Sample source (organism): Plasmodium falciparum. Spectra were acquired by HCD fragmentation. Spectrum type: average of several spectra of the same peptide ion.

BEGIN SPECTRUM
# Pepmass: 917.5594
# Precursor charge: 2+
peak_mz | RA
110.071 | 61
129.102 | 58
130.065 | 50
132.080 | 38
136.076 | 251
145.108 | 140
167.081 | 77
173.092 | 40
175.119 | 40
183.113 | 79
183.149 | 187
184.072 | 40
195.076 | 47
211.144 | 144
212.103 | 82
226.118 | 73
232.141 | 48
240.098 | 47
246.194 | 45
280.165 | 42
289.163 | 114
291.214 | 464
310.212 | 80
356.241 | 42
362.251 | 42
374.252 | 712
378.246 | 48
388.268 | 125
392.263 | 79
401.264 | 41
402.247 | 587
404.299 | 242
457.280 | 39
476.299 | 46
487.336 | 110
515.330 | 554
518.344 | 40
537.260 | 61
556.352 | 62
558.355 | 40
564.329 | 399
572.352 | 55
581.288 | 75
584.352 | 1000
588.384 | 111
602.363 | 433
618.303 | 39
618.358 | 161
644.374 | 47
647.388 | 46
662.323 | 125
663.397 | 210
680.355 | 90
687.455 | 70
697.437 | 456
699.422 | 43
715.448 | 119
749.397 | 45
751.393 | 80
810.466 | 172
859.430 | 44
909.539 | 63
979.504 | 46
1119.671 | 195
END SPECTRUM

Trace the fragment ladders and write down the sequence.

At charge 2+, a precursor m/z of 917.5594 gives a neutral mass of 1833.104 Da.

y ladder as read from the C-terminus, with water plus a proton (19.018) as the base:
y1 291.214: +272.196 = K(+144.10)
y2 404.299: +113.085 = L/I
y(n) 564.329: +160.030 = possibly C + G (order not shown)
y(n) 663.397: +99.068 = V
y(n) 810.466: +147.069 = F
y(n) 909.539: +99.073 = V
y(n) 1119.671: +210.132 = possibly L/I + P (order not shown)
From the final y ion to the full peptide (MH+): 714.44 = an unresolved gap

Start at 1.007 (a proton) and follow the b series from the N-terminus:
b1 232.141: +231.134 = S with the terminal +144.10
b2 289.163: +57.022 = G
b3 402.247: +113.084 = L/I
b4 515.330: +113.083 = L/I
b5 602.363: +87.033 = S
b6 715.448: +113.085 = L/I

Sequence with mass gaps: [iTRAQ4plex]-SGLLSL[gap 210.132]VFV[gap 160.030]LK[iTRAQ4plex]. Mass does not tell L from I, so L stands for either.

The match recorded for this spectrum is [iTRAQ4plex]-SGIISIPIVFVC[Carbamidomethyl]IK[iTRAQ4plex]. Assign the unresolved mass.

210.132 = PI (calculated 210.137)
160.030 = C[Carbamidomethyl] (calculated 160.031)
Peptide mass: 1833.104 Da (calculated).

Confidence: 99%
Peak labels:
m/z 145.108: whole tag
m/z 183.149: IP-28 internal
m/z 211.144: IP internal
m/z 232.141: b1
m/z 289.163: b2
m/z 291.214: y1
m/z 310.212: PIV internal
m/z 374.252: a3
m/z 402.247: b3
m/z 404.299: y2
m/z 457.280: PIVF internal
m/z 487.336: a4
m/z 515.330: b4
m/z 556.352: PIVFV internal
m/z 564.329: y3
m/z 584.352: b5-18
m/z 602.363: b5
m/z 663.397: y4
m/z 687.455: a6
m/z 697.437: b6-18
m/z 715.448: b6
m/z 810.466: y5
m/z 909.539: y6
m/z 1119.671: y8